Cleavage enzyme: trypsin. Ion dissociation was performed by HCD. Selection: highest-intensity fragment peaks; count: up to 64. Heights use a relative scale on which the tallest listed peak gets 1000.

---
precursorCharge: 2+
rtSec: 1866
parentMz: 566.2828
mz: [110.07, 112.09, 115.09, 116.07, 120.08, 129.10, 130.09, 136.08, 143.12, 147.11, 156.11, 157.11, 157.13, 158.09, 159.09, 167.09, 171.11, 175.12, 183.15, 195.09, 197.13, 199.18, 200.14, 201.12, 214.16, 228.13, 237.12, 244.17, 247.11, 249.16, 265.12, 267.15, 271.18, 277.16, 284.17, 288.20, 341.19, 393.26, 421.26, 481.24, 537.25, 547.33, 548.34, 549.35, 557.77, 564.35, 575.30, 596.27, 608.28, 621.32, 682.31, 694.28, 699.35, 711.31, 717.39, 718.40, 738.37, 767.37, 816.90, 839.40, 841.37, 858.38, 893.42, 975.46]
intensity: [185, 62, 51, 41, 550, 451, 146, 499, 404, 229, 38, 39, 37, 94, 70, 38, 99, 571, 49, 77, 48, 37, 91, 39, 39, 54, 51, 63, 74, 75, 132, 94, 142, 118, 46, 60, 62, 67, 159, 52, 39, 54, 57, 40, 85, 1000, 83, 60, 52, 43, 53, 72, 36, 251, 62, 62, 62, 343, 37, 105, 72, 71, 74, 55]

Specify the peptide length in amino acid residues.
8 amino acid residues.

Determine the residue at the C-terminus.
R, that is, arginine.

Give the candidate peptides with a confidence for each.
RFEYDFVR 0.99

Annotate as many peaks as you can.
y1 at 175.12, y3 at 421.26, y5 at 699.35, y7 at 975.46, b4 at 596.27, b5 at 711.31, b6 at 858.38, y1-18 at 157.11, y1-17 at 158.09, y5-17 at 682.31, b5-17 at 694.28, b6-17 at 841.37, parent-17^2 at 557.77, immonium R-17 at 112.09, immonium F at 120.08, immonium Y at 136.08

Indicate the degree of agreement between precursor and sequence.
Using the theoretical m/z of 566.2827, one obtains an error of +0.1 ppm.

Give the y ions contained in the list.
y1, y3, y5 and y7.

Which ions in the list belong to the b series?
b4, b5 and b6.

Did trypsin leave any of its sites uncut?
The count is 1, after R1.